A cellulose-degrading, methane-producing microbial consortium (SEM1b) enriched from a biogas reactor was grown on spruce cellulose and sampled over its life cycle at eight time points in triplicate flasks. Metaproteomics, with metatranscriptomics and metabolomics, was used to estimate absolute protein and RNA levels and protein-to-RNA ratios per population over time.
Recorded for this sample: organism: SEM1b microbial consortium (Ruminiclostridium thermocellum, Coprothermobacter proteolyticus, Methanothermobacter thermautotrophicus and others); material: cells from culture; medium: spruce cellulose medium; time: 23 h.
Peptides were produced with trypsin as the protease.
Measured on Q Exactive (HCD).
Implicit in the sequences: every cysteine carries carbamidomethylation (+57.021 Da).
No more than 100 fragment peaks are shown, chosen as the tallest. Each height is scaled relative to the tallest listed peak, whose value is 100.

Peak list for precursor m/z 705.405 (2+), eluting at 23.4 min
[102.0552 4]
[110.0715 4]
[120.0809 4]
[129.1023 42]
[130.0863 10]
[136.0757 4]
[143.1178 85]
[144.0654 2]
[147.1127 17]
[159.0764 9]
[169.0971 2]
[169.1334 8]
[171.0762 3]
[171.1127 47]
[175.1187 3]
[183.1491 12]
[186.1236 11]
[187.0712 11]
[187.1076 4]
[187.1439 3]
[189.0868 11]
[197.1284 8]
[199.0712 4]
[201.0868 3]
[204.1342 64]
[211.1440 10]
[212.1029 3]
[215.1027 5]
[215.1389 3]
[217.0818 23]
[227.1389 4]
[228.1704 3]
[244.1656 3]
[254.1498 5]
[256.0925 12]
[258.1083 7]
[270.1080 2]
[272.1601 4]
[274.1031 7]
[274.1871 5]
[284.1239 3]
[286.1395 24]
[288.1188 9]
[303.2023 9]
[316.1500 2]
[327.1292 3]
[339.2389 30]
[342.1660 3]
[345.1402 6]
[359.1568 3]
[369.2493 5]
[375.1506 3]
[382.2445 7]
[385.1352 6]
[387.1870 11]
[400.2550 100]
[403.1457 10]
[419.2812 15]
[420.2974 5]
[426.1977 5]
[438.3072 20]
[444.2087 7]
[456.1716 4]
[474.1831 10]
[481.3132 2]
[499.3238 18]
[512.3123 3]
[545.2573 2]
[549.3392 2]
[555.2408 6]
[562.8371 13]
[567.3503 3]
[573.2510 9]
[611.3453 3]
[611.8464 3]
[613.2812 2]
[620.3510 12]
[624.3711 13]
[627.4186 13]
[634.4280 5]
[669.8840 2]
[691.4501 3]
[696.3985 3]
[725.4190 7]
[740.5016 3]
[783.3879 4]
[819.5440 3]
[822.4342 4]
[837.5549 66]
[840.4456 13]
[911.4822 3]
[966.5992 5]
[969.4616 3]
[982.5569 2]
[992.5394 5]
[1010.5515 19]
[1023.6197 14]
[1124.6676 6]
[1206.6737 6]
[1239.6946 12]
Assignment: AVDTGEPIKVPVGK (99%)
Modifications: none; Molecular formula: C63H108N16O20; Explained intensity: 85%; Species: Acetivibrio thermocellus; Measured neutral mass: 1408.795 Da
Identified fragments:
| m/z | ion |
|---|---|
| 102.0552 | E immonium |
| 129.1023 | y1-H2O |
| 130.0863 | y1-NH3 |
| 143.1178 | a2 |
| 147.1127 | y1 |
| 159.0764 | internal TG |
| 169.1334 | internal VP-CO |
| 171.1127 | b2 |
| 183.1491 | internal PI-CO |
| 186.1236 | y2-H2O |
| 187.0712 | internal GE |
| 187.1076 | y2-NH3 |
| 189.0868 | internal DT-CO |
| 197.1284 | internal VP |
| 199.0712 | internal DT-H2O |
| 204.1342 | y2 |
| 211.1440 | internal PI |
| 215.1027 | internal VD |
| 217.0818 | internal DT |
| 228.1704 | internal KV |
| 254.1498 | internal PVG |
| 256.0925 | internal DTG-H2O |
| 270.1080 | internal TGE-H2O |
| 274.1031 | internal DTG |
| 284.1239 | internal GEP |
| 286.1395 | b3 |
| 288.1188 | internal TGE |
| 303.2023 | y3 |
| 316.1500 | internal VDT |
| 339.2389 | internal PIK |
| 382.2445 | y4-H2O |
| 387.1870 | b4 |
| 400.2550 | y4 |
| 403.1457 | internal DTGE |
| 419.2812 | y8^2+ |
| 426.1977 | b5-H2O |
| 438.3072 | internal PIKV |
| 444.2087 | b5 |
| 499.3238 | y5 |
| 512.3123 | y10^2+ |
| 545.2573 | a6 |
| 555.2408 | b6-H2O |
| 562.8371 | y11^2+ |
| 573.2510 | b6 |
| 611.3453 | y12-H2O^2+ |
| 611.8464 | y12-H2O^2+ isotope |
| 620.3510 | y12^2+ |
| 627.4186 | y6 |
| 634.4280 | internal PIKVPV |
| 669.8840 | y13^2+ |
| 696.3985 | p-H2O^2+ |
| 740.5016 | y7 |
| 783.3879 | b8 |
| 837.5549 | y8 |
| 911.4822 | b9 |
| 966.5992 | y9 |
| 982.5569 | a10 |
| 992.5394 | b10-H2O |
| 1010.5515 | b10 |
| 1023.6197 | y10 |
| 1124.6676 | y11 |
| 1206.6737 | b12 |
| 1239.6946 | y12 |